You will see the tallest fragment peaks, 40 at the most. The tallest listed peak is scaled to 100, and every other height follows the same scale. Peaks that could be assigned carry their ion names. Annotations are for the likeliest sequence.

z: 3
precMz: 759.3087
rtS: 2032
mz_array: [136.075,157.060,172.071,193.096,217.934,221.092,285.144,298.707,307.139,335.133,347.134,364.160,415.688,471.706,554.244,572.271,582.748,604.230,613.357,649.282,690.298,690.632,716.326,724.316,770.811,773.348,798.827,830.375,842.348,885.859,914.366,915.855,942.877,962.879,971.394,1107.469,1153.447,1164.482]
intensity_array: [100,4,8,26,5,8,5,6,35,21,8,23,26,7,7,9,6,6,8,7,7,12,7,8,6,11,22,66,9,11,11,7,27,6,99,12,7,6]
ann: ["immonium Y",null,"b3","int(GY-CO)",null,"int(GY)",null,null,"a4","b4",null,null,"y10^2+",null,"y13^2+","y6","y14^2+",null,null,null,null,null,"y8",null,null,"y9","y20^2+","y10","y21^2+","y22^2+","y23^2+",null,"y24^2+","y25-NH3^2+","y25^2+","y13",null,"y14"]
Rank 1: GGGYGGGSSGGGSSSGGGYGGGSSSGGHK 0.90
Elemental formula: C88H130N32O40 | Calculated mass: 2274.9122 Da | Share of listed intensity explained: 81% | Observed mass: 2274.904 Da

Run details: Source organism: Homo sapiens. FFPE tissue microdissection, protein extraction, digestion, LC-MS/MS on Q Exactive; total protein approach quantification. The sample: material: colorectal tissue, microdissected cells (FFPE); clinical group: normal mucosa. Fragmentation by HCD.